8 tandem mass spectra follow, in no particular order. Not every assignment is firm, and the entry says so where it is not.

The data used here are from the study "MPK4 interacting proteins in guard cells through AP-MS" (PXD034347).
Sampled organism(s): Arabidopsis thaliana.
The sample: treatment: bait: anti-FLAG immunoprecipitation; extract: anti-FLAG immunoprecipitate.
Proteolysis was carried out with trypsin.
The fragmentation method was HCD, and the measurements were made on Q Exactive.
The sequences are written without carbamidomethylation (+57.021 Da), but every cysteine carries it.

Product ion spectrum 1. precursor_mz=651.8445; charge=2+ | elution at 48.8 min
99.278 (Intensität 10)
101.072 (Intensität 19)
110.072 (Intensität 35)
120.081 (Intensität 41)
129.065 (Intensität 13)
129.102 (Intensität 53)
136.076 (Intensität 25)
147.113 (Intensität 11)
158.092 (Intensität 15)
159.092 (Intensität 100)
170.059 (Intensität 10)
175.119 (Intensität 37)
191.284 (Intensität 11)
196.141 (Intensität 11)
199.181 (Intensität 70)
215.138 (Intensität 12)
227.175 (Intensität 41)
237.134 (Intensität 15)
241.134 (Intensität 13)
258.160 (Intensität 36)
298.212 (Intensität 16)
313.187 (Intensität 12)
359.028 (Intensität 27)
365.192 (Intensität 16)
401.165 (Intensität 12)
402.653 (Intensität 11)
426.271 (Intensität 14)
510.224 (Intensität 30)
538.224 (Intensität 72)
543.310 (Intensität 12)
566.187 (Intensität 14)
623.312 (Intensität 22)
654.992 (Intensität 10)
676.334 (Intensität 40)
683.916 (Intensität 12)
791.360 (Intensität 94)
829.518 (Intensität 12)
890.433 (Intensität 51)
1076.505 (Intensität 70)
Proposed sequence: IIWVDTSGQQR, 90%
PTMs: none
Elemental formula: C57H91N17O18
Calculated mass: 1301.6728 Da
Precursor mass error: +1.3 ppm
Matched intensity: 48%
Measured neutral mass: 1301.674 Da
Assignments: 101.072 is immonium Q, 158.092 is y1-NH3, 159.092 is immonium W, 175.119 is y1, 199.181 is a2, 227.175 is b2, 676.334 is y6, 791.360 is y7, 890.433 is y8, 1076.505 is y9

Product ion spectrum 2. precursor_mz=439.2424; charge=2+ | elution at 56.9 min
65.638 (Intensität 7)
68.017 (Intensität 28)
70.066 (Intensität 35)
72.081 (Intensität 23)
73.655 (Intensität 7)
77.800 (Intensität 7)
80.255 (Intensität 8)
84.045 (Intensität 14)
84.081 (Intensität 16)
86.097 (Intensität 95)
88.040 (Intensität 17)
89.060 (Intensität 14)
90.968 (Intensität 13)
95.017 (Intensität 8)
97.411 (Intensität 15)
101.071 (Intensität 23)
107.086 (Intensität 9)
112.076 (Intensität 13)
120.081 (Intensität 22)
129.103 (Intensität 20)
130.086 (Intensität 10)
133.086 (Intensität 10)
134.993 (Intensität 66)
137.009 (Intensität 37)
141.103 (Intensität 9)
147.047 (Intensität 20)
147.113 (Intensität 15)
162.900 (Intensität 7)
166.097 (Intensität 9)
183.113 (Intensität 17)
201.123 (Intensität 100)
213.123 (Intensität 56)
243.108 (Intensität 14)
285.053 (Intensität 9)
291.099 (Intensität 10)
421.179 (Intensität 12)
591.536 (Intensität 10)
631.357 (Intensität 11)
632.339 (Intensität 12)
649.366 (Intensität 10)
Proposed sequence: unidentified
Measured neutral mass: 876.470 Da

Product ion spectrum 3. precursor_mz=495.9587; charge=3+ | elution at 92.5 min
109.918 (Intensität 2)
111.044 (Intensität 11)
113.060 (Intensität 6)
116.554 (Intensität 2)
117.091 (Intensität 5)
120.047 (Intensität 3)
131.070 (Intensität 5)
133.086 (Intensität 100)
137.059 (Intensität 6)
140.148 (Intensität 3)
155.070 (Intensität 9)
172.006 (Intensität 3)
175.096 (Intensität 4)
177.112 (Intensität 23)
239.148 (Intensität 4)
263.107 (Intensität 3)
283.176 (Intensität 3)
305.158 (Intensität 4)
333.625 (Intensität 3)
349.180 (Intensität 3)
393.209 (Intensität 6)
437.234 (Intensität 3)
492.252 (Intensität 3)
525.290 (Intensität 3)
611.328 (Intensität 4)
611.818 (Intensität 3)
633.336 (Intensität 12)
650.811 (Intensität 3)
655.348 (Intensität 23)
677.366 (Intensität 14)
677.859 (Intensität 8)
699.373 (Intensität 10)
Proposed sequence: no reliable match
Measured neutral mass: 1484.854 Da

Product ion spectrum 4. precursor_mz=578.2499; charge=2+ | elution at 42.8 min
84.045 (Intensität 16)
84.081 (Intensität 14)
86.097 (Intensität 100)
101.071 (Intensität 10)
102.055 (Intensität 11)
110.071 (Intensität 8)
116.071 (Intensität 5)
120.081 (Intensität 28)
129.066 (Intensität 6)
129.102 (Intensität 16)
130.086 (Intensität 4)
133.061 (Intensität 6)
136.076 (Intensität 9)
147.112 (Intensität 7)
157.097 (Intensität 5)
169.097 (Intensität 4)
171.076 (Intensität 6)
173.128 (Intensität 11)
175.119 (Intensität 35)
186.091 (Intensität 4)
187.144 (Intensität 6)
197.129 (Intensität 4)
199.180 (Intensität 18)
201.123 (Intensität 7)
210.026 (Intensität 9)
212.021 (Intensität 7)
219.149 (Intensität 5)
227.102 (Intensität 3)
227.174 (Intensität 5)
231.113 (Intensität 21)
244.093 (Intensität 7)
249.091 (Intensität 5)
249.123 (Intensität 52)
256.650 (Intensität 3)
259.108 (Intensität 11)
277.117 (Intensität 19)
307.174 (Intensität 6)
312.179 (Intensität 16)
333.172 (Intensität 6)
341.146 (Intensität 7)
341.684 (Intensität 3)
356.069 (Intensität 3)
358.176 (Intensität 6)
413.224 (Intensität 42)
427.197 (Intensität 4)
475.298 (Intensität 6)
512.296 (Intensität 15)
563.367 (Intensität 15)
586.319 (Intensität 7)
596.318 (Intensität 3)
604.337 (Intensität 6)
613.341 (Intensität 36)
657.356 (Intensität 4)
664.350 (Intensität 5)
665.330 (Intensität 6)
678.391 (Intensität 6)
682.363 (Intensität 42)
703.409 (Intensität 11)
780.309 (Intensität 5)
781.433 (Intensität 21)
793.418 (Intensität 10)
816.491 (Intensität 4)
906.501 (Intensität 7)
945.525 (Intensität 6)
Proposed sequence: unidentified
Measured neutral mass: 1154.485 Da

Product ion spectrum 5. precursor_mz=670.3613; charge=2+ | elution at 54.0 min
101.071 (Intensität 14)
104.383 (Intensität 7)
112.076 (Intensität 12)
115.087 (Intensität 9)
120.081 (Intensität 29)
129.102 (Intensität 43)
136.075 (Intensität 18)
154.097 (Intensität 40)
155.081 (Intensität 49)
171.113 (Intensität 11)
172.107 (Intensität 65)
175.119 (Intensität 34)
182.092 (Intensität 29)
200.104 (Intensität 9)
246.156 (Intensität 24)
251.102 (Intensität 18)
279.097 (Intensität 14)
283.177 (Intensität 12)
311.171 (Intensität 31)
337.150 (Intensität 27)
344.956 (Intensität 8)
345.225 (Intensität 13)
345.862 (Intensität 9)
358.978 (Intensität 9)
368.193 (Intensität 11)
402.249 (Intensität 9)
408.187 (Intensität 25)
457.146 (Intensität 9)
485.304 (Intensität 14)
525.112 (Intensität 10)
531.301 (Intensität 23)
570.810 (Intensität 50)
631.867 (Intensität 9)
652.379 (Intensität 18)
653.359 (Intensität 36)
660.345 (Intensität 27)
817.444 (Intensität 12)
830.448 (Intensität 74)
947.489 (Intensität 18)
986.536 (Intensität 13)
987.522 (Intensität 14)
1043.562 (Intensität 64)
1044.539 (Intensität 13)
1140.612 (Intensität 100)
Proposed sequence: unidentified
Measured neutral mass: 1338.708 Da

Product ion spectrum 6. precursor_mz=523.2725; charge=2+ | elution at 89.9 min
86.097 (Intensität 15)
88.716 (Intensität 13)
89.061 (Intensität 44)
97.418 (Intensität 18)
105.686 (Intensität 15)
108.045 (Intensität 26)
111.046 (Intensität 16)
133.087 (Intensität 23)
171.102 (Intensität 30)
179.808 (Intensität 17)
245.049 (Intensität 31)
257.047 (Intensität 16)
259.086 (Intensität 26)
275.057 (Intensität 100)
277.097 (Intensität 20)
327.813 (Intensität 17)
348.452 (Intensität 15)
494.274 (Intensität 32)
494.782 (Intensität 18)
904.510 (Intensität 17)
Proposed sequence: no reliable match
Measured neutral mass: 1044.530 Da

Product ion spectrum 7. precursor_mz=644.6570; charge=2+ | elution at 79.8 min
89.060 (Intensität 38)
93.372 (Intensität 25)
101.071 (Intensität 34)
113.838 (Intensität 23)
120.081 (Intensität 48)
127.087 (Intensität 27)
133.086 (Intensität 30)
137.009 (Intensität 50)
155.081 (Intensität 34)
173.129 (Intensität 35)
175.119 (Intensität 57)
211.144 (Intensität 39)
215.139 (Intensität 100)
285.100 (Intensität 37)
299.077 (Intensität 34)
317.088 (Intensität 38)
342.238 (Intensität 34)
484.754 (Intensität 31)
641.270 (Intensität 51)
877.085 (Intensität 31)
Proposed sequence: not identified
Measured neutral mass: 1287.299 Da

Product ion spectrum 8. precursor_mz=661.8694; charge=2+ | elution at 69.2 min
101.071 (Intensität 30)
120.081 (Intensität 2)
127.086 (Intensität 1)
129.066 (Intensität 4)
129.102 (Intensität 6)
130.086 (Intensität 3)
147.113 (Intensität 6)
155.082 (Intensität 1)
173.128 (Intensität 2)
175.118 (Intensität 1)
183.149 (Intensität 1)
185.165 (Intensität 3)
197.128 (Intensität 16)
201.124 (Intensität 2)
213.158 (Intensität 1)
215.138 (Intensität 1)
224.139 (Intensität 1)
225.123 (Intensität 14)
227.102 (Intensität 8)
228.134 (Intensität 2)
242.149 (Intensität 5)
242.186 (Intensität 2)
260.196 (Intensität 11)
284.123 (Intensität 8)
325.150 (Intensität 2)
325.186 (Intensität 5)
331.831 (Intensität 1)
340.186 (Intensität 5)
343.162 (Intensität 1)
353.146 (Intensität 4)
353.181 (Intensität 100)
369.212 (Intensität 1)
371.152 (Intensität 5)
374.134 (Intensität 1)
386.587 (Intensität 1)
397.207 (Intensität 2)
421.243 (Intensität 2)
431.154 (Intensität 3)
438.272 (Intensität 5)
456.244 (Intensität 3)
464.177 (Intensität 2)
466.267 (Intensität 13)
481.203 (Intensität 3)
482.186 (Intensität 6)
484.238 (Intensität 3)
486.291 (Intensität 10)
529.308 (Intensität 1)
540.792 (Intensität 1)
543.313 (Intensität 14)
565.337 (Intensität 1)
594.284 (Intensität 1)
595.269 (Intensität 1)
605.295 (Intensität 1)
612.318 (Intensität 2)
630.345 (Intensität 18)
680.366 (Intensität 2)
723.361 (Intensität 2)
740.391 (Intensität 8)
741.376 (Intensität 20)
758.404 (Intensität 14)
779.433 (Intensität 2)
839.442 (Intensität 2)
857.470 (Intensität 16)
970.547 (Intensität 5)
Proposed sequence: unknown
Measured neutral mass: 1321.724 Da